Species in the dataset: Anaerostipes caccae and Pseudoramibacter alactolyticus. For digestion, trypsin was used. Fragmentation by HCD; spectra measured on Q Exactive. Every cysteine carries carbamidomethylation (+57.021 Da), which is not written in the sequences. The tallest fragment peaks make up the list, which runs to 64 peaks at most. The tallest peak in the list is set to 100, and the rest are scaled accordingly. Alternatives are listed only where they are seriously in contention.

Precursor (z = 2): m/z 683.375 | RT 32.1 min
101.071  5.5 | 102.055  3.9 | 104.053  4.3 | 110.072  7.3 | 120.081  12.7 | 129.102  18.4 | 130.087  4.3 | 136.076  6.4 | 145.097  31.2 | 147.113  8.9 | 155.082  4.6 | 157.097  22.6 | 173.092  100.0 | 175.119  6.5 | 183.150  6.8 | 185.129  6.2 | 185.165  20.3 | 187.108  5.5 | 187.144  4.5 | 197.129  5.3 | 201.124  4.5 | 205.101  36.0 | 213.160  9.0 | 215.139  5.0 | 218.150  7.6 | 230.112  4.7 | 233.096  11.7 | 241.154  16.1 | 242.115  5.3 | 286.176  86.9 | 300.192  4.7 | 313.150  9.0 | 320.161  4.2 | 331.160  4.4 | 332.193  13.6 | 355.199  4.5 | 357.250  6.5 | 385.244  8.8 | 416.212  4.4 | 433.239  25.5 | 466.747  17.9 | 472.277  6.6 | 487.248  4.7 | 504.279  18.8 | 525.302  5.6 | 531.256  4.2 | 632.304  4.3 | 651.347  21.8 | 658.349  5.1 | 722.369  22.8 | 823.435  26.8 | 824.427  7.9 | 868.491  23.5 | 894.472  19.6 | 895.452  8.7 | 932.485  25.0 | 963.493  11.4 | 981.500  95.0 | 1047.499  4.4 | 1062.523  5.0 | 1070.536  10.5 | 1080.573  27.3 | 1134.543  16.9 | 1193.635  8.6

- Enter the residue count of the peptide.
  A total of 14 residues.

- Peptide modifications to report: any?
  Nope.

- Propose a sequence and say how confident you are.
  TALVSATAFATNAK
ID confidence: confident, 99%

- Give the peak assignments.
  120.081 F immonium; 129.102 y1-H2O; 130.087 y1-NH3; 145.097 a2; 147.113 y1; 155.082 b2-H2O; 173.092 b2; 185.129 int(AL); 185.165 int(LV-CO); 187.108 int(VS); 201.124 y2-NH3; 213.160 int(LV); 218.150 y2; 286.176 b3; 300.192 int(LVS); 320.161 int(TAF); 331.160 int(SATA); 332.193 y3; 357.250 a4; 385.244 b4; 416.212 y4-NH3; 433.239 y4; 472.277 b5; 487.248 y5-NH3; 504.279 y5; 525.302 b6-H2O; 651.347 y6; 823.435 y8; 894.472 y9; 963.493 y10-H2O; 981.500 y10; 1080.573 y11